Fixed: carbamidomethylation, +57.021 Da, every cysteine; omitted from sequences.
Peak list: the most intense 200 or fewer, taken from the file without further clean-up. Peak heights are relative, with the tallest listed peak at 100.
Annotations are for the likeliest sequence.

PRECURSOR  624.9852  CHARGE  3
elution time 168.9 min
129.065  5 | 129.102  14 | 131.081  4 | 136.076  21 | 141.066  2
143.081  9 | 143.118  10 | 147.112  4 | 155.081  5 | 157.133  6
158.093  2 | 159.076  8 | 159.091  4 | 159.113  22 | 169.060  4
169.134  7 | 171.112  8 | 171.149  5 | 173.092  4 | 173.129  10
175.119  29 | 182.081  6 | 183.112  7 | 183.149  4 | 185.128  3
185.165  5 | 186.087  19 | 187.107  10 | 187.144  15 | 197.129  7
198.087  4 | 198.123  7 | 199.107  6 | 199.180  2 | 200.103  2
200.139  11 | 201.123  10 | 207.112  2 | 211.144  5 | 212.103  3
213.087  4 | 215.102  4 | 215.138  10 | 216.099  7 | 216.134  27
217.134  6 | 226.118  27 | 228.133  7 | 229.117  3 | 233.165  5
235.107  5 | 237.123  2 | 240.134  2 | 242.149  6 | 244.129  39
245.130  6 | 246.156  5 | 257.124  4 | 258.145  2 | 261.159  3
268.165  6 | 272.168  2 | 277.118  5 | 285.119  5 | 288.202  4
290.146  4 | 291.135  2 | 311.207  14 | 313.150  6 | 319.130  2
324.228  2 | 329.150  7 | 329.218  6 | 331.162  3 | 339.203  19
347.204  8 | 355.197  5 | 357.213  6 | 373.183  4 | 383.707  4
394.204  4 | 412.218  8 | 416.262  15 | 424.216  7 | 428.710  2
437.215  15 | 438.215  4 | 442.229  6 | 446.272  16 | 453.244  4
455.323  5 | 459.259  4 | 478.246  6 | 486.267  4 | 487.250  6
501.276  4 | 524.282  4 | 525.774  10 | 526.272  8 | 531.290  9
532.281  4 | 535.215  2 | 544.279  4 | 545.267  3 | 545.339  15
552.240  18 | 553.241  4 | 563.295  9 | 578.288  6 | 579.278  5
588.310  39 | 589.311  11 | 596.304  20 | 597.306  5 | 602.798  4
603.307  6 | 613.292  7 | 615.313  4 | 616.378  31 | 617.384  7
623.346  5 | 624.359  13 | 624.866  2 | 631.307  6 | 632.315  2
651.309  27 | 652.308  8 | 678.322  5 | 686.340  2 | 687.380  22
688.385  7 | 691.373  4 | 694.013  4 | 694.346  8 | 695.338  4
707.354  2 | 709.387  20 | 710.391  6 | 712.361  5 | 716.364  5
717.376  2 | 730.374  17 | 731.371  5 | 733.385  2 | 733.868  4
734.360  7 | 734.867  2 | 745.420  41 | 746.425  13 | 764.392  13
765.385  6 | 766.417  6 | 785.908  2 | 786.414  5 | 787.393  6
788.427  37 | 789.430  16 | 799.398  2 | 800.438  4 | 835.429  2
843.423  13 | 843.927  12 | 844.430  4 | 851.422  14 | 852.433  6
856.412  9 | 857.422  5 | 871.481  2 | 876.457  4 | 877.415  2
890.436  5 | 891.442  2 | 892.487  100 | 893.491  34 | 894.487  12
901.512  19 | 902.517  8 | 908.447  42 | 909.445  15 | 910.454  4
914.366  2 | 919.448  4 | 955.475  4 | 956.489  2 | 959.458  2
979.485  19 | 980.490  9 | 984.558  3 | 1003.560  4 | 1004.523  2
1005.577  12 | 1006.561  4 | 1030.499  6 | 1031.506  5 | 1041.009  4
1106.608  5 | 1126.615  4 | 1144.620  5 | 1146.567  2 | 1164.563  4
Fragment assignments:
175.119: y1 +R
290.146: y2 +D
437.215: y3 +F
552.240: y4 +D
651.309: y5 +V
764.392: y6 +L
851.422: y7 +S
908.447: y8 +G
979.485: y9 +A
1164.563: y11 +GQ
716.364: y14 2+ +PGI
228.133: b2 +QV
442.229: b4 +VD
596.304: b6 +PG
709.387: b7 +I
158.093: y1-NH3
535.215: y4-NH3
890.436: y8-H2O
545.267: y10-H2O 2+
707.354: y14-H2O 2+
424.216: b4-H2O
578.288: b6-H2O
579.278: b6-NH3
691.373: b7-H2O
876.457: b9-H2O
1004.523: b11-H2O
200.139: a2
198.087: int AGS-H2O
216.099: int AGS
240.134: int GSL-H2O
257.124: int GQA
258.145: int GSL
268.165: int PGI
357.213: int GSLV
453.244: int PGIGQ
524.282: int PGIGQA
438.215: y3 isotope
553.241: y4 isotope
597.306: b6 isotope
652.308: y5 isotope
710.391: b7 isotope
852.433: y7 isotope
891.442: y8-H2O isotope
909.445: y8 isotope
910.454: y8 2nd isotope
980.490: y9 isotope
Match: QVVDPGIGQAGSLVDFDR 0.99
Molecular formula: C81H129N23O28
Calculated monoisotopic mass: 1871.9377 Da
Precursor mass error: -2.1 ppm
Explained intensity: 23%
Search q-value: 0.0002

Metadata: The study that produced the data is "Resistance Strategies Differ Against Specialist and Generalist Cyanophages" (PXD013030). Proteins were subjected to digestion with trypsin. Spectra from Q Exactive, fragmentation method HCD.